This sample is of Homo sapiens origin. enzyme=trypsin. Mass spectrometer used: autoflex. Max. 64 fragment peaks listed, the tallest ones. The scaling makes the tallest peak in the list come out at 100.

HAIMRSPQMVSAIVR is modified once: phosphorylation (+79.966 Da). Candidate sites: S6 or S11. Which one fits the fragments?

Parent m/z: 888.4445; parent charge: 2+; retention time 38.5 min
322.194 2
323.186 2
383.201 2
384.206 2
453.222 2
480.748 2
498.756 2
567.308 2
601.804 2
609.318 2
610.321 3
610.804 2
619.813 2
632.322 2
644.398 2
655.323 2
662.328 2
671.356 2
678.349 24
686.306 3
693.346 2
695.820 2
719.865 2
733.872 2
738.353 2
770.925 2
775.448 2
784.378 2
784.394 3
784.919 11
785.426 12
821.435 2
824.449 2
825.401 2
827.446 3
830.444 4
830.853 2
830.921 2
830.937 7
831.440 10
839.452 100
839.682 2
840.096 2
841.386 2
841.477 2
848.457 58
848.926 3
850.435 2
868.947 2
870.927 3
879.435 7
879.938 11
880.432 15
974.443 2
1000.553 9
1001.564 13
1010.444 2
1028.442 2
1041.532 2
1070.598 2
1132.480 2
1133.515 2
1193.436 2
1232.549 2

y7 at 775.448, y9 at 1000.553 and b9 at 1132.480: consistent with S6, not with S11. The site is S6, that is, HAIMRS(ph)PQMVSAIVR.

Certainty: secure
Fragment matches:
mz,ion
644.398,y6
775.448,y7 +M
1000.553,y9 +PQ
662.328,y11++ +RS(ph)
784.394,y13++ +IM
453.222,b4
609.318,b5 +R
1132.480,b9
770.925,y14-H3PO4++
678.349,b6-H3PO4
610.804,b11-H3PO4++
686.306,b12-H2O++
839.452,parent-H3PO4++
879.435,parent-H2O++
879.938,parent-NH3++
880.432,parent-NH3++ 13C